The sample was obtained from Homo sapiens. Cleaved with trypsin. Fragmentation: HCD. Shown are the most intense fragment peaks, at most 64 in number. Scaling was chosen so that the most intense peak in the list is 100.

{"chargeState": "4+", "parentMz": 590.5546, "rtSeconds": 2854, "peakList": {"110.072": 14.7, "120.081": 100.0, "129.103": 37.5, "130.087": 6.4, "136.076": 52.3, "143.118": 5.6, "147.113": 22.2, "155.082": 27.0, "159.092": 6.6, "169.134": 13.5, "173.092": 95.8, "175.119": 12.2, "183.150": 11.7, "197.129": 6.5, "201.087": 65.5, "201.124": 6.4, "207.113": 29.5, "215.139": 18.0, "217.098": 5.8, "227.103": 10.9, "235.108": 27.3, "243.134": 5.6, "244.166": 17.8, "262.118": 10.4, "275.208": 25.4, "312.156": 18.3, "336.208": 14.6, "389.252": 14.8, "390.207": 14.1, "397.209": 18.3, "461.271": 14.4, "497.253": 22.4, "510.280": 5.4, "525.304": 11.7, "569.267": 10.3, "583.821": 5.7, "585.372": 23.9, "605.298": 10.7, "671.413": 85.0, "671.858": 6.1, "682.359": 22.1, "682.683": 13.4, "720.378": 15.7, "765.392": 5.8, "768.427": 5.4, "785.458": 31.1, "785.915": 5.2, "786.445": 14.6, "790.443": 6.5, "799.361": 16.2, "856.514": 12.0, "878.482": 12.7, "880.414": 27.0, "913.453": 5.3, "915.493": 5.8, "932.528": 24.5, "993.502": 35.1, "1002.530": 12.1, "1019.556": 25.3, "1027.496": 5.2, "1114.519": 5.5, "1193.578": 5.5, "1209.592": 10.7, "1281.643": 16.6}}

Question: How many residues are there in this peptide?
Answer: Its length is 21 residues.

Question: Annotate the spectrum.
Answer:
* 120.081 = imm F
* 129.103 = y1-H2O
* 130.087 = y1-NH3
* 147.113 = y1
* 169.134 = internal-PV-CO
* 173.092 = a2
* 197.129 = internal-PV
* 201.087 = b2
* 207.113 = internal-FS-CO
* 215.139 = internal-EL-CO
* 217.098 = internal-FS-H2O
* 227.103 = internal-PE
* 235.108 = internal-FS
* 243.134 = internal-EL
* 262.118 = internal-FN
* 275.208 = y2
* 312.156 = internal-PVD
* 336.208 = y6²⁺
* 397.209 = internal-PLAD
* 461.271 = y4
* 510.280 = y9²⁺
* 525.304 = internal-PLADK
* 583.821 = y10²⁺
* 671.413 = y6
* 682.359 = y12-NH3²⁺
* 682.683 = y18³⁺
* 720.378 = y19³⁺
* 768.427 = y7-NH3
* 785.458 = y7
* 915.493 = y8-NH3
* 932.528 = y8
* 1002.530 = y9-NH3
* 1019.556 = y9
* 1193.578 = b11
* 1281.643 = y11

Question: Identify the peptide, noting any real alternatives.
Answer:
#1 AELGERPEPVDFSFNPLADKK - secure

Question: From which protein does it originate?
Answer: Phospholipid-transporting ATPase ID (ATP8B2, P98198), residues 444 to 464.